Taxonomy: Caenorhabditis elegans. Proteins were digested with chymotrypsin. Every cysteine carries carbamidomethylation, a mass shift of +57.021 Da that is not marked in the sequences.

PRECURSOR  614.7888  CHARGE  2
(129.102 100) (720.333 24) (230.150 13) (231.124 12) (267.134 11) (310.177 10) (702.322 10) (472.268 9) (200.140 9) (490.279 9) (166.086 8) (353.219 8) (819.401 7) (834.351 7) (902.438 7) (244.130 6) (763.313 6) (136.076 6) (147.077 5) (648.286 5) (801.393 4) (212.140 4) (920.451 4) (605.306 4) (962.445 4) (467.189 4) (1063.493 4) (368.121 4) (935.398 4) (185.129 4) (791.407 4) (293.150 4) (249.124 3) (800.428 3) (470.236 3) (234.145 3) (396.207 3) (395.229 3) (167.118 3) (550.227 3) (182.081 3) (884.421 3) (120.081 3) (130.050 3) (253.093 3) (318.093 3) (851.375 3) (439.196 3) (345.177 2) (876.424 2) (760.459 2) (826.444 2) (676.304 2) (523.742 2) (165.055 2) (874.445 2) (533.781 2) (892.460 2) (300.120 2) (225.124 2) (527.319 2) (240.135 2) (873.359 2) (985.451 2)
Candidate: KDTTSDDAKTF
Confidence in the match: very high, 99%
Competing matches: nothing close
Molecular formula: C51H81N13O22; Calculated mass: 1227.5619 Da; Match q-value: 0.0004; Neutral mass: 1227.563 Da; Residues whose order the peaks leave open: K1-D2, T4-D6
Interpreted peaks:
(129.102 100)[unassigned] (720.333 24)[unassigned] (230.150 13)[unassigned] (231.124 12)[unassigned] (267.134 11)[y2] (310.177 10)[unassigned] (702.322 10)[unassigned] (472.268 9)[unassigned] (200.140 9)[unassigned] (490.279 9)[unassigned] (166.086 8)[y1] (353.219 8)[unassigned] (819.401 7)[unassigned] (834.351 7)[b8] (902.438 7)[unassigned] (244.130 6)[b2] (763.313 6)[b7] (136.076 6)[unassigned] (147.077 5)[unassigned] (648.286 5)[b6] (801.393 4)[unassigned] (212.140 4)[unassigned] (920.451 4)[unassigned] (605.306 4)[unassigned] (962.445 4)[b9] (467.189 4)[unassigned] (1063.493 4)[b10] (368.121 4)[unassigned] (935.398 4)[unassigned] (185.129 4)[unassigned] (791.407 4)[unassigned] (293.150 4)[unassigned] (249.124 3)[y2-H2O] (800.428 3)[unassigned] (470.236 3)[unassigned] (234.145 3)[unassigned] (396.207 3)[unassigned] (395.229 3)[y3] (167.118 3)[unassigned] (550.227 3)[unassigned] (182.081 3)[unassigned] (884.421 3)[unassigned] (120.081 3)[F immonium] (130.050 3)[unassigned] (253.093 3)[unassigned] (318.093 3)[unassigned] (851.375 3)[unassigned] (439.196 3)[unassigned] (345.177 2)[b3] (876.424 2)[unassigned] (760.459 2)[unassigned] (826.444 2)[unassigned] (676.304 2)[unassigned] (523.742 2)[unassigned] (165.055 2)[unassigned] (874.445 2)[unassigned] (533.781 2)[unassigned] (892.460 2)[unassigned] (300.120 2)[unassigned] (225.124 2)[unassigned] (527.319 2)[unassigned] (240.135 2)[unassigned] (873.359 2)[unassigned] (985.451 2)[y9]